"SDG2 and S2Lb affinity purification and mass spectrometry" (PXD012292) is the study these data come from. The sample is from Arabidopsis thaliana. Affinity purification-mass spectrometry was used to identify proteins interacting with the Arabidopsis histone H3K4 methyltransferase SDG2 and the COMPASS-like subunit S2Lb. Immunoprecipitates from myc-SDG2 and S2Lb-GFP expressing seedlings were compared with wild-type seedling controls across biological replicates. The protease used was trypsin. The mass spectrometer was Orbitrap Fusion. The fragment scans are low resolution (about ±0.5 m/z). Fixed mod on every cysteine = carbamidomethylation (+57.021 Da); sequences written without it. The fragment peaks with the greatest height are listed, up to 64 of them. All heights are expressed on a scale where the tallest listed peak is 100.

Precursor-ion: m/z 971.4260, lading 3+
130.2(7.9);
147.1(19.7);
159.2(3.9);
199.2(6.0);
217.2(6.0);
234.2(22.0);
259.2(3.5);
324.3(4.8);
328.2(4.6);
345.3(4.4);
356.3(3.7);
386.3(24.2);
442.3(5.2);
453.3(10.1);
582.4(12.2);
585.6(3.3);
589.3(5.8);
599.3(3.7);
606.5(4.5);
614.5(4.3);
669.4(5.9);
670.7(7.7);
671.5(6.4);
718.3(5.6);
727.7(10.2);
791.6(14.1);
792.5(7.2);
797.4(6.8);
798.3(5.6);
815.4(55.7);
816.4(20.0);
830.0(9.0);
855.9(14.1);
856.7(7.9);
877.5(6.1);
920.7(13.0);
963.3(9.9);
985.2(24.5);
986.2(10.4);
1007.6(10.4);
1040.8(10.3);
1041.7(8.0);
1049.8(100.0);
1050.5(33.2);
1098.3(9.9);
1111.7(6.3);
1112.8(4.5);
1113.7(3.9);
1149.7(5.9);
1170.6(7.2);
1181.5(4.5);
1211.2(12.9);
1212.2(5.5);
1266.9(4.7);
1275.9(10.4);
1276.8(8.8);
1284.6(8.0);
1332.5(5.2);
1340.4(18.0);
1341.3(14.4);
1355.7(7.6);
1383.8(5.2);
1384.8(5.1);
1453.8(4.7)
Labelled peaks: 147.1 [y1] | 234.2 [y2] | 718.3 [y6] | 815.4 [y7] | 599.3 [b5] | 614.5 [b10++] | 1453.8 [b12] | 727.7 [b12++] | 791.6 [b13++] | 855.9 [b14++] | 920.7 [b15++] | 985.2 [b16++] | 1049.8 [b17++] | 1098.3 [b18++] | 1211.2 [b20++] | 1275.9 [b21++] | 1340.4 [b22++] | 1383.8 [b23++] | 217.2 [y2-NH3] | 345.3 [y3-H2O] | 797.4 [y7-H2O] | 159.2 [W immonium] | 816.4 [y7 M+1]
Sequence: GFWAHDNRENLLQEEEEPPEEESQ
Confidence in the match: very high
Other candidates: nothing close
Modifications: none; Formula: C124H178N34O48; Calculated monoisotopic mass: 2911.2533 Da; Matched intensity: 54%; Bond coverage: 13 of 23; Measured neutral mass: 2911.256 Da; Residues whose order the peaks leave open: G1-H5, D6-N10, P19-E20